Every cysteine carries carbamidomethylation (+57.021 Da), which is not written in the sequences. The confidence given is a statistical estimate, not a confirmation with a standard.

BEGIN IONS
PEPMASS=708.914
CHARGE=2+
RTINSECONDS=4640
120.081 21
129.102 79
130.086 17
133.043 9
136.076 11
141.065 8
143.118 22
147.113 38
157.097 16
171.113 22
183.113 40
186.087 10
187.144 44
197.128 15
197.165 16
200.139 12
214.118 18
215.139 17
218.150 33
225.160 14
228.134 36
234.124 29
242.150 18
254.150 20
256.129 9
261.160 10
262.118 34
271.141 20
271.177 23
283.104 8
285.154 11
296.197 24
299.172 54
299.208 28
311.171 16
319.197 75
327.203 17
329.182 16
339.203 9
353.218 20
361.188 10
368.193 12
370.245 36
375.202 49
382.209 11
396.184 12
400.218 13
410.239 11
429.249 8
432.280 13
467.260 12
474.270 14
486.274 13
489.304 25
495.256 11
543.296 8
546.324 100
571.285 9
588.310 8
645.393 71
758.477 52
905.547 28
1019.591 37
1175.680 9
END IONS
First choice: AGLGVNFLVGGITAK (0.99)
Mods: none
Calculated monoisotopic mass: 1415.8136 Da
Matched intensity: 59%
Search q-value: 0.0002
Measured neutral mass: 1415.813 Da
Residues the ladder does not order: A1-L3
Peak annotations: 120.081 = imm. F | 129.102 = y(1)-H2O | 130.086 = y(1)-NH3 | 147.113 = y(1) | 200.139 = y(2)-H2O | 214.118 = internal VGG | 218.150 = y(2) | 228.134 = internal GLG | 242.150 = b(3) | 271.141 = internal GVN | 271.177 = a(4) | 299.172 = b(4) | 319.197 = y(3) | 327.203 = internal GLGV | 329.182 = internal GGIT | 361.188 = internal VNF | 375.202 = internal NFL | 432.280 = y(4) | 474.270 = internal VNFL | 489.304 = y(5) | 495.256 = b(6)-NH3 | 546.324 = y(6) | 645.393 = y(7) | 758.477 = y(8) | 905.547 = y(9) | 1019.591 = y(10) | 1175.680 = y(12)

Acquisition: The biological source of the sample is Treponema denticola ATCC 35405. Sample conditions: strain: ATCC 35405. Peptides were generated by digestion with trypsin. Note that the instrument was Q Exactive.